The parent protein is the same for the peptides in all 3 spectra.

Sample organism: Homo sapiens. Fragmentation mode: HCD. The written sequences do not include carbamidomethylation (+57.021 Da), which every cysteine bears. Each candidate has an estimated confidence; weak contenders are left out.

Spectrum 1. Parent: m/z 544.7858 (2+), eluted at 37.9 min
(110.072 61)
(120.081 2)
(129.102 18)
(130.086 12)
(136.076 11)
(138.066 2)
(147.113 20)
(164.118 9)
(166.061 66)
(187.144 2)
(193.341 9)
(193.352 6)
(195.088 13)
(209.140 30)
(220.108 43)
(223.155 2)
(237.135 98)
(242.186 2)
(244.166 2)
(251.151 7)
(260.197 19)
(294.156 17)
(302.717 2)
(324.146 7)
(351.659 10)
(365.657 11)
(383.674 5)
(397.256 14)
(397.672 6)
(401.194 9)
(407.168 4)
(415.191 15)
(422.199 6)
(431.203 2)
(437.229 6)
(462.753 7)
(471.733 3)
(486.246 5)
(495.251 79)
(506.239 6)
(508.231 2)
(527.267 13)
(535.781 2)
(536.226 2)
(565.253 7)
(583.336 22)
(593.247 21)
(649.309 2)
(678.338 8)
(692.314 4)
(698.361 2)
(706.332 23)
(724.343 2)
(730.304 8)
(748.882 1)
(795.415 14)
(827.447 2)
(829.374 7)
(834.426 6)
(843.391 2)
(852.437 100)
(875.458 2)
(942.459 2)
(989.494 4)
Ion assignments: 147.11 = y1 +K, 260.20 = y2 +L, 397.26 = y3 +H, 583.34 = y4 +W, 698.36 = y5 +D, 795.42 = y6 +P, 852.44 = y7 +G, 989.49 = y8 +H, 495.25 = y8^2, 237.14 = b2 +VH, 294.16 = b3 +G, 506.24 = b5 +PD, 692.31 = b6 +W, 829.37 = b7 +H, 415.19 = b7^2, 942.46 = b8 +L, 471.73 = b8^2, 129.10 = y1-H2O, 130.09 = y1-NH3, 242.19 = y2-H2O, 834.43 = y7-H2O, 486.25 = y8-H2O^2, 209.14 = a2, 535.78 = parent-H2O^2, 195.09 = int(HG), 223.16 = int(HL-CO), 251.15 = int(HL), 324.15 = int(WH), 407.17 = int(HGPD), 437.23 = int(WHL), 536.23 = int(PDWH), 649.31 = int(PDWHL), 110.07 = immonium H
Rank 1: VHGPDWHLK, probability 0.99

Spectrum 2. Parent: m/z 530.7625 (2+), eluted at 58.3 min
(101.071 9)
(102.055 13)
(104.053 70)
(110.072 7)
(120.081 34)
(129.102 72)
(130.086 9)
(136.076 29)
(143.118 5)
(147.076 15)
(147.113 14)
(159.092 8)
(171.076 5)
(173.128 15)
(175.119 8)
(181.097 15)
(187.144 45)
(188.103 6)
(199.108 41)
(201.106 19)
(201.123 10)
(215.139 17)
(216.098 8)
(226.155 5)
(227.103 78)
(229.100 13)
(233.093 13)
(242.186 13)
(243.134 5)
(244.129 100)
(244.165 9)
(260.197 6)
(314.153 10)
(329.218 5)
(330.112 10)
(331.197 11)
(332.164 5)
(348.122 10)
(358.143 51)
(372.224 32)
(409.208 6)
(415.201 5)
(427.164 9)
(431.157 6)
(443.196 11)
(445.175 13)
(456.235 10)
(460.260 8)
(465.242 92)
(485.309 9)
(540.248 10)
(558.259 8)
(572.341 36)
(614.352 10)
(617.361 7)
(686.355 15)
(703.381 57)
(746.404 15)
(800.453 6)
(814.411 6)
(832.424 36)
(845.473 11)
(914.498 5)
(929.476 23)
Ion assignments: 147.08 = y1 +Q, 244.13 = y2 +P, 372.22 = y3 +K, 485.31 = y4 +I, 572.34 = y5 +S, 703.38 = y6 +M, 832.42 = y7 +E, 929.48 = y8 +P, 465.24 = y8^2, 229.10 = b2 +MP, 358.14 = b3 +E, 227.10 = y2-NH3, 686.36 = y6-NH3, 814.41 = y7-H2O, 456.24 = y8-H2O^2, 201.11 = a2, 173.13 = int(SI-CO), 201.12 = int(SI), 226.16 = int(KP), 242.19 = int(IK), 314.15 = int(MSI-H2O), 329.22 = int(SIK), 330.11 = int(EMS-H2O), 332.16 = int(MSI), 348.12 = int(EMS), 445.18 = int(PEMS), 460.26 = int(MSIK), 558.26 = int(PEMSI), 101.07 = immonium Q, 102.06 = immonium E, 104.05 = immonium M
Rank 1: MPEMSIKPQ, probability 0.99

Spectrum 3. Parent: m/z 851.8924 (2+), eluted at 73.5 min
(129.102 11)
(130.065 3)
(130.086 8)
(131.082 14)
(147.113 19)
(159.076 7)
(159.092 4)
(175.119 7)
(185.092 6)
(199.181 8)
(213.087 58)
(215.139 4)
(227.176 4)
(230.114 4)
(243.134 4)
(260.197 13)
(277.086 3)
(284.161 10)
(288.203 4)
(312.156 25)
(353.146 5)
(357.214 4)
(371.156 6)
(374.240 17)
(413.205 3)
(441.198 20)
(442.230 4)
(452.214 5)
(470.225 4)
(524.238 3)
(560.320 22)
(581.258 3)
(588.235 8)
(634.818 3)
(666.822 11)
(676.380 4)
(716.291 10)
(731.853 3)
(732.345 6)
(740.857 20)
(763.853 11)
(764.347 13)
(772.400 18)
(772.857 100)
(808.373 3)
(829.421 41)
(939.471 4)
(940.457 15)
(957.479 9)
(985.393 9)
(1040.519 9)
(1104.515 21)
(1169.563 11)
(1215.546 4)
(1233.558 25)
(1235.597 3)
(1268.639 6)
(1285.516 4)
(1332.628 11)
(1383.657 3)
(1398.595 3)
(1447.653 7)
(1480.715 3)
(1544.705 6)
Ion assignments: 147.11 = y1 +K, 260.20 = y2 +L, 374.24 = y3 +N, 560.32 = y4 +W, 772.40 = y6 +PD, 829.42 = y7 +G, 957.48 = y8 +Q, 1104.52 = y9 +M[Oxidation], 1233.56 = y10 +E, 1332.63 = y11 +V, 666.82 = y11^2, 1447.65 = y12 +D, 1544.71 = y13 +P, 772.86 = y13^2, 808.37 = y14^2 +A, 159.08 = b2 +SA, 371.16 = b4 +PD, 470.23 = b5 +V, 129.10 = y1-H2O, 130.09 = y1-NH3, 357.21 = y3-NH3, 939.47 = y8-H2O, 940.46 = y8-NH3, 1040.52 = y9-CH4SO, 1169.56 = y10-CH4SO, 1215.55 = y10-H2O, 634.82 = y11-CH4SO^2, 1383.66 = y12-CH4SO, 1480.72 = y13-CH4SO, 740.86 = y13-CH4SO^2, 763.85 = y13-H2O^2, 764.35 = y13-NH3^2, 353.15 = b4-H2O, 452.21 = b5-H2O, 581.26 = b6-H2O, 131.08 = a2, 442.23 = a5, 185.09 = int(PD-CO), 213.09 = int(PD), 277.09 = int(EM[Oxidation]), 312.16 = int(PDV), 441.20 = int(PDVE), 588.24 = int(PDVEM[Oxidation]), 716.29 = int(PDVEM[Oxidation]Q), 159.09 = immonium W
Rank 1: SAPDVEM[Oxidation]QGPDWNLK, probability 0.99

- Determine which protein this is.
  Neuroblast differentiation-associated protein AHNAK (AHNAK, Q09666).